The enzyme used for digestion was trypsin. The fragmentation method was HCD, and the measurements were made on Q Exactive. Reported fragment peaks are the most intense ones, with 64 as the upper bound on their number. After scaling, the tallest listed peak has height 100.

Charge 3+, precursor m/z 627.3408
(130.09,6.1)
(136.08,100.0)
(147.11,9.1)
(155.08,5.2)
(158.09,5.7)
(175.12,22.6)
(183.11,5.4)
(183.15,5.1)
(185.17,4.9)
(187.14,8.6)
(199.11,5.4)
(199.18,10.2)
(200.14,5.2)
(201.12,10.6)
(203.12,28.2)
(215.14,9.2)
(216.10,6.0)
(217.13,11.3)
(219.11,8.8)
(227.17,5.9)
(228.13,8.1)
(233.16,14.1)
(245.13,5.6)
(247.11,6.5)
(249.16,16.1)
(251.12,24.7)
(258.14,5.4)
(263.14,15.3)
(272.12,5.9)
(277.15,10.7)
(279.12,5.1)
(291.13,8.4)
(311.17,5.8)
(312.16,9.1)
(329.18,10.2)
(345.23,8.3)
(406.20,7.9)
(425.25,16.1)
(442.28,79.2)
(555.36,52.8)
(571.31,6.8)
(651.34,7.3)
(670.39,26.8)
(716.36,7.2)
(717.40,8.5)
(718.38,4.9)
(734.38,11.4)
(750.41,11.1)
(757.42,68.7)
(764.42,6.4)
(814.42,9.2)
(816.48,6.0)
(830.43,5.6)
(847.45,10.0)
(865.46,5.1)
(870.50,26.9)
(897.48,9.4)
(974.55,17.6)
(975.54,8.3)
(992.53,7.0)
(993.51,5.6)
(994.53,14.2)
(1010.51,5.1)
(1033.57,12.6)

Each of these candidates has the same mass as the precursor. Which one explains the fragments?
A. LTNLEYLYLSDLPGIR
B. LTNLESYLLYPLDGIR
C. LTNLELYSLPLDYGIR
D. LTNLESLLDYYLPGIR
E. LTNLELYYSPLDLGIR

The peptide is LTNLEYLYLSDLPGIR (A). Ion matches (b and y): 14 for A, 6 for B, 8 for C, 7 for D and 9 for E.

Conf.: high
Assigned peaks:
136.08	immonium Y
155.08	int. PG
158.09	y1-NH3
175.12	y1
183.11	int. LS-H2O
187.14	a2
200.14	int. NL-CO
201.12	int. LS
215.14	b2
216.10	int. TN
228.13	int. NL
249.16	int. YL-CO
277.15	int. YL
311.17	b3-H2O
312.16	b3-NH3
329.18	b3
345.23	y3
406.20	int. LEY
425.25	y4-NH3
442.28	y4
555.36	y5
571.31	b5
670.39	y6
716.36	b6-H2O
734.38	b6
757.42	y7
830.43	b7-NH3
847.45	b7
870.50	y8
993.51	b8-NH3
1010.51	b8
1033.57	y9